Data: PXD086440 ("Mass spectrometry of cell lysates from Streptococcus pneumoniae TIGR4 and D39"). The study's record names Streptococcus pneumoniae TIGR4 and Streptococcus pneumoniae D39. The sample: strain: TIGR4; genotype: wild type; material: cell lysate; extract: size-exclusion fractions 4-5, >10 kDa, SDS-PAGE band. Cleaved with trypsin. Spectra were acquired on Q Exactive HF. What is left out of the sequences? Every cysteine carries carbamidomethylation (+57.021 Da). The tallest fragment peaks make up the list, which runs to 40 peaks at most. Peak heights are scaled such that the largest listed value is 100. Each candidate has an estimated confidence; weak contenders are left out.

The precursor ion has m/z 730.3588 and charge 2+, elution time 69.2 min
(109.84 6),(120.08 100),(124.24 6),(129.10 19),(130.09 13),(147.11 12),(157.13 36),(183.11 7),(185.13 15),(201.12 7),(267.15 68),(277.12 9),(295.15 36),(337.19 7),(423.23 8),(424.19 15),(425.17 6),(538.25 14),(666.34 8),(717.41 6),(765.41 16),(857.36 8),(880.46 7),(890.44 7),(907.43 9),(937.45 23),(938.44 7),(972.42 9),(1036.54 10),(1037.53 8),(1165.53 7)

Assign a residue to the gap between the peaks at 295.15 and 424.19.
Difference 129.04, in line with glutamate (E) (residue mass 129.04).

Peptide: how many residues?
It contains 12 residues.

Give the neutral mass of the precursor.
1458.703 Da, i.e. (m/z − 1.00728) × 2.

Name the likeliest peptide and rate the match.
FFEVGDVKDFEK - firm, 99%

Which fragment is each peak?
120.08 immonium F | 267.15 a_2 | 295.15 b_2 | 937.45 y_8 | 129.10 y_1-H2O | 765.41 y_6 | 424.19 b_3 | 538.25 y_4 | 130.09 y_1-NH3 | 147.11 y_1 | 1036.54 y_9 | 277.12 internal FE | 423.23 y_3 | 666.34 y_5 | 880.46 y_7

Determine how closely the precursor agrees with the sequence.
Using the theoretical m/z of 730.3588, one obtains an error of 0.0 ppm.

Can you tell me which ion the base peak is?
The annotation at m/z 120.08 is immonium F, which stands for the immonium ion of phenylalanine.

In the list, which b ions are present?
b2 and b3.

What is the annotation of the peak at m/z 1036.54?
That peak, m/z 1036.54, is y_9: the last 9 residues (VGDVKDFEK), charge 1+.